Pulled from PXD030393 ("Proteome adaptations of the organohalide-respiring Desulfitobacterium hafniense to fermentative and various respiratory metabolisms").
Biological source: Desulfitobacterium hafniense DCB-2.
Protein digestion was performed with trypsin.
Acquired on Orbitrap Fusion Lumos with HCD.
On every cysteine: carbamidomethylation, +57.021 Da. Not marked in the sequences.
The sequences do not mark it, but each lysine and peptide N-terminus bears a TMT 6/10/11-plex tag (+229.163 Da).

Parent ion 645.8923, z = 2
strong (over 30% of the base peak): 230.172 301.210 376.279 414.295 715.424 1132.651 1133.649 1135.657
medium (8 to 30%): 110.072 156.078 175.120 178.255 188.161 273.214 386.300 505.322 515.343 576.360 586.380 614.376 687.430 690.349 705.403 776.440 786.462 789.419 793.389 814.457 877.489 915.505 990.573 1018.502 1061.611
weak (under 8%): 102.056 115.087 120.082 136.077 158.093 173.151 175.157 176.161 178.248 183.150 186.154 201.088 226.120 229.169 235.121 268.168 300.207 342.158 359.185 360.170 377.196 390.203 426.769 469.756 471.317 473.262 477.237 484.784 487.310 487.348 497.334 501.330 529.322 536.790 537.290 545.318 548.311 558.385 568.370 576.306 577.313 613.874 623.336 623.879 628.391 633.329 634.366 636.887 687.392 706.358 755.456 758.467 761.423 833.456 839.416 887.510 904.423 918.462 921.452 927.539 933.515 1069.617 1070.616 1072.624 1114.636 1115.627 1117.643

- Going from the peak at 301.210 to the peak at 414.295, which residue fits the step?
  They sit 113.085 apart, and that matches leucine or isoleucine (L/I) (residue mass 113.084).

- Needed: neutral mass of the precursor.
  M = (m/z − 1.00728) × 2 = 1289.770 Da.

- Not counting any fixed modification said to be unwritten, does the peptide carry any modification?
  Modifications to report: none.

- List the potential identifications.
  ALTAEAEK (confidence 0.99)

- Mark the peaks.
  102.056 Imm-E, 201.088 internal AE, 230.172 intact tag, 273.214 a1, 301.210 b1, 376.279 y1, 386.300 a2, 414.295 b2, 487.310 y2-H2O, 487.348 a3, 497.334 b3-H2O, 505.322 y2, 515.343 b3, 558.385 a4, 568.370 b4-H2O, 576.360 y3, 586.380 b4, 636.887 parent-H2O²⁺, 687.392 y4-H2O, 687.430 a5, 705.403 y4, 715.424 b5, 758.467 a6, 776.440 y5, 786.462 b6, 877.489 y6, 887.510 a7, 915.505 b7, 990.573 y7

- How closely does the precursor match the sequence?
  The computed m/z is 645.8871; the error is therefore +8.0 ppm.

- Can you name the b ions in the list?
  b1, b2, b3, b4, b5, b6 and b7.

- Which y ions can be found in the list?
  y1, y2, y3, y4, y5, y6 and y7.

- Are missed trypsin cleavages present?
  No, none.